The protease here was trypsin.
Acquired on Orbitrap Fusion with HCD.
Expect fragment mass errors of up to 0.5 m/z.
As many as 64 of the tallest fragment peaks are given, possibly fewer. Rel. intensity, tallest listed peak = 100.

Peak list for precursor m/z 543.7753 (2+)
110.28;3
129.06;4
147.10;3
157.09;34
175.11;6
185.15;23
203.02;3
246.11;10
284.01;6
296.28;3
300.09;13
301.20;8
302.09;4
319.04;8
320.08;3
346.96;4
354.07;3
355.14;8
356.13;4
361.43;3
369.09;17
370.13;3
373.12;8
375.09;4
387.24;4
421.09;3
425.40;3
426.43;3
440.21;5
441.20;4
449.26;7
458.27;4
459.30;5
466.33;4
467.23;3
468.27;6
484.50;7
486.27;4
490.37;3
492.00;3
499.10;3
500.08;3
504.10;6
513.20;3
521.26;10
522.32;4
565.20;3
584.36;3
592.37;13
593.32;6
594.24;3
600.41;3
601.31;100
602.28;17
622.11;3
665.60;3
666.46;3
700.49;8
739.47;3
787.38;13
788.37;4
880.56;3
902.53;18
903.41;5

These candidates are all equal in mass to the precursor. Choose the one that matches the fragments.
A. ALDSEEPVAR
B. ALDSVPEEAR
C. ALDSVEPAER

Option: B; peptide: ALDSVPEEAR. Matched b and y ions per candidate: 8 for A, 13 for B and 11 for C.

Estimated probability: 0.99
Annotated peaks:
601.31 y5
157.09 a2
185.15 b2
902.53 y8
369.09 b4-H2O
602.28 y5 iso1
300.09 b3
787.38 y7
246.11 y2
175.11 y1
468.27 b5-H2O
903.41 y8 iso1
387.24 b4
788.37 y7 iso1
458.27 a5
565.20 b6-H2O
370.13 b4-H2O iso1
584.36 y5-NH3